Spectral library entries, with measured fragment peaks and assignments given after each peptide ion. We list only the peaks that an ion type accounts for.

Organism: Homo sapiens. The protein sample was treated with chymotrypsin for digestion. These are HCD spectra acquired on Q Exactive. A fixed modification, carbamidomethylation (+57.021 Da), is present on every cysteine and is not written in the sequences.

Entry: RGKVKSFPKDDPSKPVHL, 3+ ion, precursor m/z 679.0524
```
120.081; 2.8 Imm-F
185.092; 2.8 int. PS
216.134; 3.0 int. KS
226.155; 19.4 int. PK
251.150; 8.6 y2-H2O
269.161; 70.1 y2
285.197; 4.2 b5++
313.187; 12.5 int. PSK
334.186; 5.7 int. PVH
341.181; 2.9 int. PKD
368.228; 3.3 y3
389.233; 8.0 y7++
402.246; 16.5 b7++
441.291; 3.6 b4
450.774; 14.7 b8++
456.209; 10.2 int. PKDD
465.281; 32.1 y4
506.302; 3.6 b9-NH3++
509.309; 7.7 int. PSKPV
514.822; 36.6 b9++
563.331; 14.6 b10-H2O++
569.390; 7.9 b5
572.336; 18.9 b10++
593.376; 3.1 y5
616.834; 22.8 y11++
620.843; 9.4 b11-H2O++
621.336; 8.1 b11-NH3++
629.849; 100.0 b11++
638.408; 3.5 b6-H2O
646.368; 20.2 int. PSKPVH
656.417; 3.8 b6
669.861; 4.2 b12-NH3++
673.049; 31.8 precursor-H2O+++
690.365; 3.4 y12++
721.889; 4.9 b13++
759.449; 4.4 y7-H2O
775.494; 16.4 a7
777.460; 67.1 y7
785.937; 31.1 b14++
803.488; 40.0 b7
834.455; 4.7 b15++
874.987; 2.9 b16-H2O++
875.482; 7.7 b16-NH3++
883.998; 34.5 b16++
884.500; 43.2 b16++ iso1
892.490; 12.3 y8
1007.515; 17.0 y9
1135.608; 6.7 y10
1143.656; 5.1 b10
1232.672; 7.7 y11
1258.688; 16.8 b11
```
Confidence in the match: 0.99